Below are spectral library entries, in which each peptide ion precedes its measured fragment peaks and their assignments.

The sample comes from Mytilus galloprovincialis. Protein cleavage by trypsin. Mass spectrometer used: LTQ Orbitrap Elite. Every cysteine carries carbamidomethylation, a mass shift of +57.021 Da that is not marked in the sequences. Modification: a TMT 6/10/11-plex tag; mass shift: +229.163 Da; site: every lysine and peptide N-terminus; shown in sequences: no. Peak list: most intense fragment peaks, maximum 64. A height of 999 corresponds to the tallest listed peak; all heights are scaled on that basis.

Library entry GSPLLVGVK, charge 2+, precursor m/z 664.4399
110.07	93	?
120.08	34	?
136.08	31	?
159.09	41	?
173.15	38	?
183.15	48	?
186.15	46	?
188.16	45	?
211.14	58	?
230.17	611	whole tag
248.18	101	?
251.25	659	?
253.24	470	?
253.25	999	?
255.25	500	?
255.26	391	?
257.25	759	?
257.27	267	?
259.26	610	?
261.27	639	?
287.19	101	b1
315.26	42	?
324.23	37	?
346.23	122	a2
374.22	166	b2
376.27	176	y1
532.36	142	y3
556.37	117	a4
584.36	163	b4
631.43	122	y4
669.45	122	a5
697.44	284	b5
744.52	58	y5
796.51	59	b6
853.53	46	b7
954.65	53	y7
1170.74	48	?
1173.75	95	?
Confidence in the match: high

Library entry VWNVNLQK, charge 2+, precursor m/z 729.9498
110.07	43	?
159.09	63	Imm-W
173.15	58	?
175.16	17	?
186.15	69	?
188.16	56	?
200.14	17	?
214.12	29	?
229.17	26	?
230.17	999	whole tag
248.18	71	?
251.25	532	?
253.24	508	?
253.26	597	?
255.25	597	?
255.26	498	?
257.26	403	?
259.26	369	?
259.28	300	?
261.27	398	?
284.11	26	?
301.13	59	?
301.25	241	a1
309.16	19	?
315.26	127	?
329.24	246	b1
343.26	193	?
351.31	35	?
371.24	18	?
376.28	141	y1
400.20	27	?
414.33	26	?
442.33	130	?
487.32	29	?
504.34	100	y2
507.32	17	?
515.32	111	b2
546.33	17	?
555.41	55	?
574.33	42	?
601.37	51	a3
617.42	71	y3
627.41	17	?
629.37	182	b3
631.35	64	?
642.44	38	?
661.35	17	?
700.44	52	?
702.42	26	?
718.42	85	?
814.48	17	a5
815.47	151	?
830.54	43	y5
842.48	115	b5
902.50	67	?
944.58	34	y6
955.56	40	b6
1015.59	25	?
1114.65	36	?
1130.66	41	y7
1301.77	31	?
1302.78	43	?
1304.77	23	?
1458.89	53	p
Confidence in the match: high

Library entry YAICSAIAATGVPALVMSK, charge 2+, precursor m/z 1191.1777
165.41	62	?
169.10	225	?
186.15	99	?
210.87	61	?
214.23	63	?
230.17	802	whole tag
230.51	62	?
231.53	64	?
253.24	498	?
253.26	772	?
257.26	695	?
259.26	213	?
259.28	296	?
261.27	999	?
265.87	68	?
282.18	192	internal PAL
319.11	117	internal CSA
365.24	125	a1
376.28	123	y1
381.25	66	internal VPAL
382.85	74	?
393.24	489	b1
459.58	66	?
463.31	221	y2
464.27	721	b2
505.89	66	?
525.30	68	?
528.01	69	?
549.36	78	a3
577.36	538	b3
594.35	175	y3
693.42	160	y4
733.41	65	?
737.39	291	b4
755.09	73	?
789.76	68	?
806.50	76	y5
824.42	264	b5
867.46	98	a6
877.44	85	b6-H2O
883.66	75	?
895.46	563	b6
959.30	82	?
974.59	182	y7
980.55	93	a7
1008.53	250	b7
1019.03	77	?
1038.14	84	?
1048.63	80	?
1079.58	186	b8
1083.92	95	?
1150.61	100	b9
1196.93	89	?
1249.78	91	?
1308.68	110	b11
1534.57	94	?
1547.48	104	?
1608.27	96	?
1652.68	82	?
1708.74	119	?
1778.09	120	?
1817.55	115	?
1848.43	103	?
1860.40	112	?
Confidence in the match: high

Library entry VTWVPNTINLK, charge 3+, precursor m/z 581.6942
110.07	309	?
114.99	86	?
115.09	110	?
136.08	84	?
146.86	78	?
159.09	134	Imm-W
188.16	77	?
197.90	86	?
212.10	320	?
216.10	99	?
230.17	848	whole tag
248.18	392	?
251.25	482	?
255.25	816	?
255.26	426	?
257.26	862	?
257.27	443	?
259.26	680	?
259.28	659	?
263.14	97	?
295.14	223	internal PNT-H2O
298.86	74	?
302.82	77	?
310.88	86	?
313.15	102	internal PNT
329.24	276	b1
330.27	82	?
336.21	128	?
345.60	152	?
365.24	126	?
376.28	711	y1
386.26	84	?
386.30	85	?
414.84	84	?
430.29	825	b2
434.26	100	?
447.84	109	?
489.36	220	y2
498.65	82	?
516.29	93	?
547.35	251	?
550.41	98	?
578.79	87	?
588.38	359	a3
598.36	177	b3-H2O
603.41	820	y3
615.37	110	?
616.37	999	b3
687.44	273	a4
698.84	101	?
715.44	899	b4
835.96	103	?
850.10	100	?
857.86	105	?
858.52	98	?
870.61	105	?
1004.57	224	?
1008.23	126	?
1046.22	115	?
1065.21	111	?
1181.89	119	?
1364.26	134	?
1514.67	138	?
1730.63	172	?
Confidence in the match: high